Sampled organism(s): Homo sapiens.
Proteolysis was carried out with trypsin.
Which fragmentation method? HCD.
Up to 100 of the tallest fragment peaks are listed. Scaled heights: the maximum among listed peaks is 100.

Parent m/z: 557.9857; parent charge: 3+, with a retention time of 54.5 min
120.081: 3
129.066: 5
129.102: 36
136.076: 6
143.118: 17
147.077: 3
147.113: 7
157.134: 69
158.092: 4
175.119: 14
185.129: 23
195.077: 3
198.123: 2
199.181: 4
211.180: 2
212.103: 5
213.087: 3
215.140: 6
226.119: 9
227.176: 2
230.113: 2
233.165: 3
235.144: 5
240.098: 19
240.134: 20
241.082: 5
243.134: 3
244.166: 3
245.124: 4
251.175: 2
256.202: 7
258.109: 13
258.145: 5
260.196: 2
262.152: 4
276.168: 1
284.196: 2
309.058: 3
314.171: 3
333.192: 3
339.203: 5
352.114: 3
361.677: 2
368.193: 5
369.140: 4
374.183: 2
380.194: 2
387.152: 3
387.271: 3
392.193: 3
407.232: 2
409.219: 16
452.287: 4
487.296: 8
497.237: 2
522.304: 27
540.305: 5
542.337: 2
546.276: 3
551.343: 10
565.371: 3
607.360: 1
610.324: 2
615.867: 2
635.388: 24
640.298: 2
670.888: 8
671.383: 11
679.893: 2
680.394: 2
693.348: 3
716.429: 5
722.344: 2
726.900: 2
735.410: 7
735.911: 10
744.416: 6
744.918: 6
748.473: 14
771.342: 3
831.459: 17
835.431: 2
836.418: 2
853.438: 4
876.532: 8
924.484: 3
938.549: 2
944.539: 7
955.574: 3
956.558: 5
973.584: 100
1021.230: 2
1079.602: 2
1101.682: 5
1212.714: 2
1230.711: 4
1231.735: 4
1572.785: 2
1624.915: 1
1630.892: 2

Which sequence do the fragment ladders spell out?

With m/z 557.9857 and charge 3+, the precursor has a neutral mass of 1670.935 Da.

y series, C-terminal residue first, counted from water plus a proton (19.018):
y1 175.119: +156.101 = R
y2 262.152: +87.033 = S
y3 409.219: +147.067 = F
y4 522.304: +113.085 = L/I
y5 635.388: +113.084 = L/I
y6 748.473: +113.085 = L/I
y7 876.532: +128.059 = Q
y8 973.584: +97.052 = P
y9 1101.682: +128.098 = K
y10 1230.711: +129.029 = E
Step from the final y ion to the whole peptide (MH+): 441.23 = unidentified residues

The b ions, taken from the N-terminus, build up from a proton (1.007):
b2 185.129: +184.122 = maybe A + L/I; order not shown
b3 314.171: +129.042 = E
b 924.484: +610.313 = unidentified residues

b 314.171 plus y 1230.711 differs from the neutral mass plus two protons by 128.07 = Q

Sequence with mass gaps: [184.122]EQEKPQLLLFSR. L = Leu or Ile.

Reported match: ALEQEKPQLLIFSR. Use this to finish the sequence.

The gap of 184.122 is AL, calculated 184.121.
Whole peptide: calculated 1670.936 Da, measured 1670.935.

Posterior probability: 99%
Peak annotations: {"imm(F)": 120.08, "a2": 157.13, "y1-NH3": 158.09, "y1": 175.12, "b2": 185.13, "internal PQ-CO": 198.12, "internal LL-CO": 199.18, "internal LE-CO": 215.14, "internal PQ": 226.12, "internal LL": 227.18, "internal EQ-CO": 230.11, "internal EQ-H2O": 240.10, "internal EK-H2O": 240.13, "internal LE": 243.13, "y2-NH3": 245.12, "internal EQ": 258.11, "internal EK": 258.15, "y2": 262.15, "b3": 314.17, "internal PQL": 339.20, "internal EQE-H2O": 369.14, "internal EQE": 387.15, "y3-NH3": 392.19, "y3": 409.22, "internal PQLL": 452.29, "y8 2+": 487.30, "y4": 522.30, "y9-H2O 2+": 542.34, "y9 2+": 551.34, "internal PQLLI": 565.37, "y10 2+": 615.87, "y5": 635.39, "y11-H2O 2+": 670.89, "y11-NH3 2+": 671.38, "y11 2+": 679.89, "y11 2+ iso1": 680.39, "y12-H2O 2+": 735.41, "y12-H2O 2+ iso1": 735.91, "y12 2+": 744.42, "y12 2+ iso1": 744.92, "y6": 748.47, "y7": 876.53, "b8": 924.48, "y8-H2O": 955.57, "y8-NH3": 956.56, "y8": 973.58, "y9": 1101.68, "y10-H2O": 1212.71, "y10": 1230.71}